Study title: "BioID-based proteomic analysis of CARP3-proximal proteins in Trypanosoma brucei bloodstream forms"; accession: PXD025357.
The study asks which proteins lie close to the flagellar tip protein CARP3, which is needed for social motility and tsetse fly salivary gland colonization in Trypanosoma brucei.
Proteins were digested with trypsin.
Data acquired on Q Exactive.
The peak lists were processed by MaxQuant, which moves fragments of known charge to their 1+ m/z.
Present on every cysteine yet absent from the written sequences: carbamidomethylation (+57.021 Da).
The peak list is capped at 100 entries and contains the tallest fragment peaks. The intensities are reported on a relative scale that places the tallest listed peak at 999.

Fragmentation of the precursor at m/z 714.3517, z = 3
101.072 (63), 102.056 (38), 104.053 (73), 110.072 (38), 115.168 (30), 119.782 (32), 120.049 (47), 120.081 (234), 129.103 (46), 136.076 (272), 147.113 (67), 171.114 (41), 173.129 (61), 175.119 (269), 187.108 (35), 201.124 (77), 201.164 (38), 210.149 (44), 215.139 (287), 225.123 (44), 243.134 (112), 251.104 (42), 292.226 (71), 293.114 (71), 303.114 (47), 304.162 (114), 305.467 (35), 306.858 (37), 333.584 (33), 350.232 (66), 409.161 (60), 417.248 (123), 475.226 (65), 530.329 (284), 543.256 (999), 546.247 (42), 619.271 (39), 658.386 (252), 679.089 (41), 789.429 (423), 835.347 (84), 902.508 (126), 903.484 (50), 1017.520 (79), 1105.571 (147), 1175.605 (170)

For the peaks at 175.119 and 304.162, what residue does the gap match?
The gap comes to 129.043. The residue that fits is glutamate (E), residue mass 129.043.

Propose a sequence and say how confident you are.
1. LESGSYESIASDLMQLIER [0.99]

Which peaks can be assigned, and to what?
imm Q: 101.072
imm E: 102.056
imm M: 104.053
imm Y: 136.076
int SI-CO: 173.129
y1: 175.119
int SI: 201.124
a2: 215.139
b2-H2O: 225.123
b2: 243.134
int SY: 251.104
int YE: 293.114
y2: 304.162
y3: 417.248
y4: 530.329
b6-H2O: 619.271
y5: 658.386
y6: 789.429
b8-H2O: 835.347
y7: 902.508
y10: 1175.605

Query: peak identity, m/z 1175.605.
The ion observed at m/z 1175.605 is y10. It represents the last 10 residues (ASDLMQLIER), charge 1+.

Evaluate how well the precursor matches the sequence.
The error is -1.2 ppm, given a calculated m/z of 714.3525.

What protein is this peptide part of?
Kinesin-like protein (Tb10.61.1750, Q388B7), residues 224 to 242.

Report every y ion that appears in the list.
y1, y2, y3, y4, y5, y6, y7 and y10.